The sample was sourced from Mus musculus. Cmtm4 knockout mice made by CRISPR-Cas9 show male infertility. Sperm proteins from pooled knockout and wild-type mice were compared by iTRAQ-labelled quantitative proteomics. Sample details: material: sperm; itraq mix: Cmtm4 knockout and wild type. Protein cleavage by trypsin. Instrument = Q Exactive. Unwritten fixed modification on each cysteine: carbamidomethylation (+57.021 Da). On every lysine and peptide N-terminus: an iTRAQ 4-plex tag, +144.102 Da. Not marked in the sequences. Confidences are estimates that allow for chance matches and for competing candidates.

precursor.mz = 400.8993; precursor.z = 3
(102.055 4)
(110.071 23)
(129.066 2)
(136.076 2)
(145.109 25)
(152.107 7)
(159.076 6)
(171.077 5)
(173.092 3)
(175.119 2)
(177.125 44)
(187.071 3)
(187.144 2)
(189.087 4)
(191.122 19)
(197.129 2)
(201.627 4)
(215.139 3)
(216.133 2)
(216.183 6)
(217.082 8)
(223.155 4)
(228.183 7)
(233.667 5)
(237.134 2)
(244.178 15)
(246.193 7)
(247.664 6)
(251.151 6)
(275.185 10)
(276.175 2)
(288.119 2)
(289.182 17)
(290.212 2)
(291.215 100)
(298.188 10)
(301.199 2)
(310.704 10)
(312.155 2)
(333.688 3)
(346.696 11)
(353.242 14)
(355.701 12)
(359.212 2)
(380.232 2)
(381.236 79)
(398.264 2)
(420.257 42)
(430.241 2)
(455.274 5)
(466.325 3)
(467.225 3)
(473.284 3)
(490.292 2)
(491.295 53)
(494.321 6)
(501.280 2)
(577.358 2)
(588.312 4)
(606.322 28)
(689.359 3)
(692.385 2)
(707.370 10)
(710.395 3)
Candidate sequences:
* VHLTDAEK (0.99)
Modified residues: only the fixed ones; Elemental formula: C47[13C]6H89N13[15N]2O16; Error: +0.6 ppm; Order taken from the database: none
Peak annotations: immonium E at 102.055, immonium H at 110.071, tag ion at 145.109, DA-CO internal at 159.076, DA internal at 187.071, LT-CO internal at 187.144, TD-CO internal at 189.087, b2^2 at 191.122, LT-H2O internal at 197.129, y2-H2O^2 at 201.627, LT internal at 215.139, a1 at 216.183, TD internal at 217.082, HL-CO internal at 223.155, b1 at 244.178, b3^2 at 247.664, HL internal at 251.151, TDA internal at 288.119, b4-H2O^2 at 289.182, y1 at 291.215, b4^2 at 298.188, b5-H2O^2 at 346.696, a2 at 353.242, b5^2 at 355.701, b2 at 381.236, y2 at 420.257, a3 at 466.325, HLTD internal at 467.225, y3-H2O at 473.284, y3 at 491.295, b3 at 494.321, b4-H2O at 577.358, y4-H2O at 588.312, y4 at 606.322, y5-H2O at 689.359, b5-H2O at 692.385, y5 at 707.370, b5 at 710.395